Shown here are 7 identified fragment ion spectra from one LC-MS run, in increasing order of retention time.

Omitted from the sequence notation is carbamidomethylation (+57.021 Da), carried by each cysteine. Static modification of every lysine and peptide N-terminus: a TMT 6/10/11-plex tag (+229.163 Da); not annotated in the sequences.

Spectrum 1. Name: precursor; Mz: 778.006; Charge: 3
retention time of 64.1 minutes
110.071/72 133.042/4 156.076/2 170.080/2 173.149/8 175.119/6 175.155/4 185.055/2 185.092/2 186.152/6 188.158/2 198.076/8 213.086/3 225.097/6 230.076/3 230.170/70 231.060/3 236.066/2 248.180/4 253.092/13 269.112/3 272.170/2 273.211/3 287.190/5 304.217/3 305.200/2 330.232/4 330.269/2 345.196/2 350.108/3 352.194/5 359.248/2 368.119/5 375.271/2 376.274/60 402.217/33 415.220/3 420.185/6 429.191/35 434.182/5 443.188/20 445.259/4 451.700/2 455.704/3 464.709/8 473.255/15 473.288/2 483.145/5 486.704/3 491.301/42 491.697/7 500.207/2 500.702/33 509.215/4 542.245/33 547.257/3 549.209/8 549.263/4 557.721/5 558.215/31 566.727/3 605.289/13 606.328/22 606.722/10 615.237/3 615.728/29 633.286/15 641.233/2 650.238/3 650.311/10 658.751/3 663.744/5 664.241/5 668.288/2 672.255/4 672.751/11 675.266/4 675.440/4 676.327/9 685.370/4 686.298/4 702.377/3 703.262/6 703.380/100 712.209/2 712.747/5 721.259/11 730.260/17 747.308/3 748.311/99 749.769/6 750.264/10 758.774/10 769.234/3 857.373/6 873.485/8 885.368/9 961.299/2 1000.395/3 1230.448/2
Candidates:
1) GDACDHDDDNDGIPDDK [0.99]
Peak assignments: 110.071 immonium H; 133.042 immonium C(cam); 185.092 PD-CO internal; 213.086 PD internal; 225.097 DH-CO internal; 230.076 DN internal; 230.170 cleaved tag; 231.060 DD internal; 253.092 DH internal; 287.190 b1; 352.194 y4++; 359.248 y1-NH3; 368.119 DHD internal; 376.274 y1; 402.217 b2; 434.182 b6-H2O++; 443.188 b6++; 445.259 a3; 473.255 b3; 473.288 y2-H2O; 483.145 DHDD internal; 491.301 y2; 491.697 b7-H2O++; 500.702 b7++; 549.209 b8-H2O++; 558.215 b8++; 605.289 a4; 606.328 y3; 606.722 b9-H2O++; 615.728 b9++; 633.286 b4; 663.744 b10-H2O++; 664.241 b10-NH3++; 672.751 b10++; 685.370 y4-H2O; 703.380 y4; 721.259 b11-H2O++; 730.260 b11++; 748.311 b5; 749.769 b12-H2O++; 750.264 b12-NH3++; 758.774 b12++; 857.373 a6; 873.485 y6; 885.368 b6; 1000.395 b7; 1230.448 b9

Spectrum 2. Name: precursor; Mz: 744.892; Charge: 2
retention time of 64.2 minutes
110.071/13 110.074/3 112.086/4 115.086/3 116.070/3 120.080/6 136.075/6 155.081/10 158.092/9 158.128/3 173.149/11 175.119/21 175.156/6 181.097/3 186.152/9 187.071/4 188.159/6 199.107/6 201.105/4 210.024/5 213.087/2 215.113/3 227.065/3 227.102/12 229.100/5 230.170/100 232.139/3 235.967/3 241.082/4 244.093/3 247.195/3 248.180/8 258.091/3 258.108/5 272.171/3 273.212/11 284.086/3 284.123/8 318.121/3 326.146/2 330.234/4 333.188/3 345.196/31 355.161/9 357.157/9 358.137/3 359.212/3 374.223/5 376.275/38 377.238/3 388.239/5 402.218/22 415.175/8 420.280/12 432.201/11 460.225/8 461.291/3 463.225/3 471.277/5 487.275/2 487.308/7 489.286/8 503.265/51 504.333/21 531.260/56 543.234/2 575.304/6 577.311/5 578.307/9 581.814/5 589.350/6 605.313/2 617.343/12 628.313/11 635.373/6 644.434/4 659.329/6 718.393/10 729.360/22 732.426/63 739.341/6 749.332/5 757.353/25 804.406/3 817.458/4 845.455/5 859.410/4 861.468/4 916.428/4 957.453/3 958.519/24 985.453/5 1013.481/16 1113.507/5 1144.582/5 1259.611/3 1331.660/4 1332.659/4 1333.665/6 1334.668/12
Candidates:
1) DGEPEPMQK [0.99]
Peak assignments: 230.170 cleaved tag; 284.123 GEP internal; 345.196 b1; 357.157 PMQ internal; 374.223 a2; 376.275 y1; 402.218 b2; 487.308 y2-NH3; 503.265 a3; 504.333 y2; 531.260 b3; 628.313 b4; 635.373 y3; 729.360 a5; 732.426 y4; 739.341 b5-H2O; 757.353 b5; 861.468 y5; 957.453 a7; 958.519 y6; 985.453 b7; 1113.507 b8; 1144.582 y8

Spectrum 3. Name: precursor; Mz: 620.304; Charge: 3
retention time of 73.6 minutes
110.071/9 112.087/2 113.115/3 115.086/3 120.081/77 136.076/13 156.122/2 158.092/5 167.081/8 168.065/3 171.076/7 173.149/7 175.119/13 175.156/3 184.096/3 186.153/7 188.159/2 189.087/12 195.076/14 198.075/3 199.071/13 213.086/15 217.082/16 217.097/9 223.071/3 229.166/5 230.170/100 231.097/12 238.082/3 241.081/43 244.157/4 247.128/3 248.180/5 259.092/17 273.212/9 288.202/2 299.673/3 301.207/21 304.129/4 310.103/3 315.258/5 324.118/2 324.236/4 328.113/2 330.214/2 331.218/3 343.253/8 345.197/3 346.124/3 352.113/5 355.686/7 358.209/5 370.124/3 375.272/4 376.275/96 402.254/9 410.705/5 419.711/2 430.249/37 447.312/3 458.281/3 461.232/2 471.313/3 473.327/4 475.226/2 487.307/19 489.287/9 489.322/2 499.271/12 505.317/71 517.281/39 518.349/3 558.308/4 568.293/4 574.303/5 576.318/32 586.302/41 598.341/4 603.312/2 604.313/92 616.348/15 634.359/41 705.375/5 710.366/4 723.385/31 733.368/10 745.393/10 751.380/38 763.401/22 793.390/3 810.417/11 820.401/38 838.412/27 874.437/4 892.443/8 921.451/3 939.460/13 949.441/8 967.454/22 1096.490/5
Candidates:
1) AESSFSEEEEEK [0.99]
Peak assignments: 120.081 immonium F; 189.087 ES-CO internal; 199.071 ES-H2O internal; 217.082 ES internal; 230.170 cleaved tag; 231.097 EE-CO internal; 241.081 EE-H2O internal; 244.157 y2-H2O++; 259.092 EE internal; 273.212 a1; 301.207 b1; 328.113 SEE-H2O internal; 346.124 SEE internal; 376.275 y1; 402.254 a2; 430.249 b2; 487.307 y2-H2O; 489.287 a3; 499.271 b3-H2O; 505.317 y2; 517.281 b3; 576.318 a4; 586.302 b4-H2O; 604.313 b4; 616.348 y3-H2O; 634.359 y3; 723.385 a5; 733.368 b5-H2O; 745.393 y4-H2O; 751.380 b5; 763.401 y4; 810.417 a6; 820.401 b6-H2O; 838.412 b6; 874.437 y5-H2O; 892.443 y5; 939.460 a7; 949.441 b7-H2O; 967.454 b7; 1096.490 b8

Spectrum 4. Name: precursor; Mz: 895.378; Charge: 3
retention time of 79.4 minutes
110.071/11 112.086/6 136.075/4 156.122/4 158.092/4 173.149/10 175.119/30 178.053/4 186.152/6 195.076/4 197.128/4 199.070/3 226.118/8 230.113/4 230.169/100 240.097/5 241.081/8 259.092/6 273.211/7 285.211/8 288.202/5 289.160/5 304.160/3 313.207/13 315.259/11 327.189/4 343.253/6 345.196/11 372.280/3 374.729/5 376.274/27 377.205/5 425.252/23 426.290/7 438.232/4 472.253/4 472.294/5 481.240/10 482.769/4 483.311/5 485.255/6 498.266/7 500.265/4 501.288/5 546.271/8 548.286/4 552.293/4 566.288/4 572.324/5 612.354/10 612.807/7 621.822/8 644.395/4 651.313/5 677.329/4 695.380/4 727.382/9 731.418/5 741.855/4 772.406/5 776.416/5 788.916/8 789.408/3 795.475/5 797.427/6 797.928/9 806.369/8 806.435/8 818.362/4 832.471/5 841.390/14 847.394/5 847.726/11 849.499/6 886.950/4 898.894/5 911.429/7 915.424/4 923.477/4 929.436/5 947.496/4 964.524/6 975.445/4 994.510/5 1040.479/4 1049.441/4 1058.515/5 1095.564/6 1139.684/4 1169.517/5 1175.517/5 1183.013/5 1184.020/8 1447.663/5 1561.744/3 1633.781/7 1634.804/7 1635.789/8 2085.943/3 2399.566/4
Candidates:
1) M(ox)LGEDS(ph)DEEEEMDTSERK [0.90]
Peak assignments: 112.086 immonium R-NH3; 230.169 cleaved tag; 374.729 y4++; 376.274 y1; 377.205 b1; 425.252 y5++; 426.290 b2-CH4SO; 482.769 y6++; 483.311 b3-CH4SO; 548.286 y7++; 612.354 b4-CH4SO; 612.807 y8++; 644.395 y3-NH3; 677.329 y9++; 727.382 b5-CH4SO; 731.418 y4-NH3; 741.855 y10++; 806.369 y11++; 832.471 y5-NH3; 849.499 y5; 947.496 y6-NH3; 964.524 y6; 1095.564 y7

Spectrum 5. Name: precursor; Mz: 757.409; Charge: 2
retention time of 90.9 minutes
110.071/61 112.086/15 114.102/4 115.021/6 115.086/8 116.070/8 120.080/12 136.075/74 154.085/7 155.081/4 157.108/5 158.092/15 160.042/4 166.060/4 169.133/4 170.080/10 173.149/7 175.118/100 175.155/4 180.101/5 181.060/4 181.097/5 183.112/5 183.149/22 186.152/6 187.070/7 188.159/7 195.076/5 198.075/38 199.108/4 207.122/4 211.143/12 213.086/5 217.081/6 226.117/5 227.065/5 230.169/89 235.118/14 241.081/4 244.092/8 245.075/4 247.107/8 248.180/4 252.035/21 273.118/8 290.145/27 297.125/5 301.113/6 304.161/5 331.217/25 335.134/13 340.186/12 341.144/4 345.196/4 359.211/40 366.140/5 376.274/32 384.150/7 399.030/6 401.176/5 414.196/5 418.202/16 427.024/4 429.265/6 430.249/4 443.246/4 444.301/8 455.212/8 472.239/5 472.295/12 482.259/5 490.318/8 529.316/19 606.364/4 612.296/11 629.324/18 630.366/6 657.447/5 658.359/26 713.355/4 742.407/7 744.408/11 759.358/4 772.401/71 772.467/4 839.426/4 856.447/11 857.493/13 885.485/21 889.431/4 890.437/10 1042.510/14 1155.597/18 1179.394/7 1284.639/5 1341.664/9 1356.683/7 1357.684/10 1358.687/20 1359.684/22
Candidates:
1) ELGENLPIEDR [0.99]
Peak assignments: 112.086 immonium R-NH3; 157.108 y1-H2O; 158.092 y1-NH3; 175.118 y1; 230.169 cleaved tag; 273.118 y2-NH3; 290.145 y2; 301.113 GEN internal; 331.217 a1; 340.186 PIE internal; 359.211 b1; 401.176 y3-H2O; 414.196 LGEN internal; 444.301 a2; 455.212 PIED internal; 472.295 b2; 529.316 b3; 612.296 y5-NH3; 629.324 y5; 630.366 a4; 658.359 b4; 742.407 y6; 744.408 a5; 772.401 b5; 839.426 y7-NH3; 856.447 y7; 857.493 a6; 885.485 b6; 1042.510 y9; 1155.597 y10

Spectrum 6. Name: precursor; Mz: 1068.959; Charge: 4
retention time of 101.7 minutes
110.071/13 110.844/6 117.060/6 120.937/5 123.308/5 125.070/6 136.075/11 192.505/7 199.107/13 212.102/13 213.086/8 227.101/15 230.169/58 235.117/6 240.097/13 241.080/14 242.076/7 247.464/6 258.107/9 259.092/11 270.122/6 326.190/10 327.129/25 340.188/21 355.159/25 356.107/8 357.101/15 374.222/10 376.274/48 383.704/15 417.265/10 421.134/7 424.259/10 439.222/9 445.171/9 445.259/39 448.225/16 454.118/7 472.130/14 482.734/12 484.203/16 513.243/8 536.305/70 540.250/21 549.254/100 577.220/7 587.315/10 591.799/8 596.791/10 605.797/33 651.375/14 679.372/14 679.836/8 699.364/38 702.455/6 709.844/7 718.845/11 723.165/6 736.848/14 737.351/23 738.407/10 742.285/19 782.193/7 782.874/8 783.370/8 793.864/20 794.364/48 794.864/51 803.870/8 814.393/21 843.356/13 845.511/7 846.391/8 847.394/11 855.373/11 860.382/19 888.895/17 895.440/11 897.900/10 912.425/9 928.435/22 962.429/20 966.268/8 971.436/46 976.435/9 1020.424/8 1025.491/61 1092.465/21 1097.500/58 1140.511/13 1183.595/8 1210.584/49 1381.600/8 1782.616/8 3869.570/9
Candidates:
1) GSAPHSESDLPEQEEEILGS(ph)DDDEQEDPNDYCK [0.99]
Peak assignments: 110.071 immonium H; 136.075 immonium Y; 199.107 PE-CO internal; 212.102 PN internal; 213.086 DP internal; 227.101 PE internal; 230.169 cleaved tag; 235.117 PH internal; 240.097 EQ-H2O internal; 241.080 EE-H2O internal; 258.107 EQ internal; 259.092 EE internal; 327.129 DPN internal; 340.188 b5++; 355.159 PEQ internal; 374.222 b2; 376.274 y1; 383.704 b6++; 417.265 a3; 439.222 b7-H2O++; 445.259 b3; 448.225 b7++; 482.734 b8-H2O++; 484.203 PEQE internal; 513.243 y6++; 536.305 y2; 540.250 b9-H2O++; 549.254 b9++; 596.791 b10-H2O++; 605.797 b10++; 651.375 a5; 679.372 b5; 699.364 y3; 709.844 b12-H2O++; 718.845 b12++; 742.285 PEQEEE internal; 782.874 b13++; 783.370 b13++ isotope; 814.393 y4; 847.394 b14++; 895.440 b7; 928.435 y5; 976.435 b16++; 1025.491 y6; 1097.500 b9; 1140.511 y7; 1210.584 b10

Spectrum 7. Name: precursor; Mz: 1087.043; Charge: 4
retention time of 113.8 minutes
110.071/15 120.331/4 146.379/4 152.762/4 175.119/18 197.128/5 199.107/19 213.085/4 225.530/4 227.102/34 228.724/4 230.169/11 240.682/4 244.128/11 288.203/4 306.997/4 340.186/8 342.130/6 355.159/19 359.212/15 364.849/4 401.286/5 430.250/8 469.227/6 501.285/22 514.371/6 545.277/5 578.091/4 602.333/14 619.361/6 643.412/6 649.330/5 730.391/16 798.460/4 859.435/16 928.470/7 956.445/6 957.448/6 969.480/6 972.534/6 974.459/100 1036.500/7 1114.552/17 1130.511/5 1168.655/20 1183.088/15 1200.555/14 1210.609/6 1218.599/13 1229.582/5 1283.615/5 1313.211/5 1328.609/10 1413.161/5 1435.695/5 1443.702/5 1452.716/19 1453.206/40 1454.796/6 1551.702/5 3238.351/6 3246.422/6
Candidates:
1) EAATQEDPEQLPELEAHGVSESEGEERPVAEEEILLR [0.90]
Peak assignments: 110.071 immonium H; 175.119 y1; 197.128 PV internal; 199.107 PE-CO internal; 213.085 DP internal; 227.102 PE internal; 230.169 cleaved tag; 244.128 AAT internal; 288.203 y2; 340.186 LPE internal; 342.130 EDP internal; 355.159 PEQ internal; 359.212 b1; 401.286 y3; 430.250 b2; 469.227 PELE internal; 501.285 b3; 514.371 y4; 602.333 b4; 643.412 y5; 730.391 b5; 859.435 b6; 928.470 y16++; 956.445 b7-H2O; 957.448 b7-H2O isotope; 972.534 y8; 974.459 b7; 1036.500 y18++; 1114.552 y20++; 1168.655 y10; 1183.088 y21++; 1200.555 b9; 1218.599 y22++; 1328.609 b10; 1443.702 y26-H2O++; 1452.716 y26++; 1453.206 y26++ isotope

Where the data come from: Source organism: Homo sapiens. The sample: strain: HuCCT1; material: biliary tract cancer cells; extract: whole proteome. Enzyme: trypsin. Instrument of acquisition: Q Exactive.